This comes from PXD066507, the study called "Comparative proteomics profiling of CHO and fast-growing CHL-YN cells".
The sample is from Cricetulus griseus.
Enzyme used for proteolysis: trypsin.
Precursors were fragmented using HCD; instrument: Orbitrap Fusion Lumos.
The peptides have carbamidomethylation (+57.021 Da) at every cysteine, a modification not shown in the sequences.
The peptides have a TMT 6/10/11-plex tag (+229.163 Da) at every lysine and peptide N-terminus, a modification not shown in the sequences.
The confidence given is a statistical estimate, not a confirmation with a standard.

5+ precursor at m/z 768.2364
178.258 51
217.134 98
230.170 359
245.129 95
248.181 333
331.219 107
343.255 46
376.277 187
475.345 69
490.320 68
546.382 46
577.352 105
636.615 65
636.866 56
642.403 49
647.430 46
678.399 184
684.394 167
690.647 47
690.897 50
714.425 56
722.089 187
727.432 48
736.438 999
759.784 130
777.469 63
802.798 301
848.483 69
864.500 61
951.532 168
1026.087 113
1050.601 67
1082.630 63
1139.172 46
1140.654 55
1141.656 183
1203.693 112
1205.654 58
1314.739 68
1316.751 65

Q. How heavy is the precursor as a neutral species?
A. 3836.146 Da; that is (m/z − 1.00728) times 5.

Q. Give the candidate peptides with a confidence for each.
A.
1) IALDKNPETRPSAAQLLEHPFVSSVTSNK (99%)

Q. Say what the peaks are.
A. 217.134 is PF-CO internal, 230.170 is cleaved tag, 245.129 is PF internal, 343.255 is b_1, 376.277 is y_1, 490.320 is y_2, 577.352 is y_3, 642.403 is b_4, 678.399 is y_4, 684.394 is b_15^3, 722.089 is b_16^3, 759.784 is b_17^3, 777.469 is y_5, 802.798 is b_18^3, 848.483 is b_19^3, 864.500 is y_6, 951.532 is y_7, 1026.087 is b_15^2, 1050.601 is y_8, 1082.630 is b_16^2, 1139.172 is b_17^2, 1203.693 is b_18^2

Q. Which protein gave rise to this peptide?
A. non-specific serine/threonine protein kinase (I79_007123, G3H9P3), residues 273 to 301; the same sequence is also encoded elsewhere (other genes: 2).

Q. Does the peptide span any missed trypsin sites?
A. 1: after K5.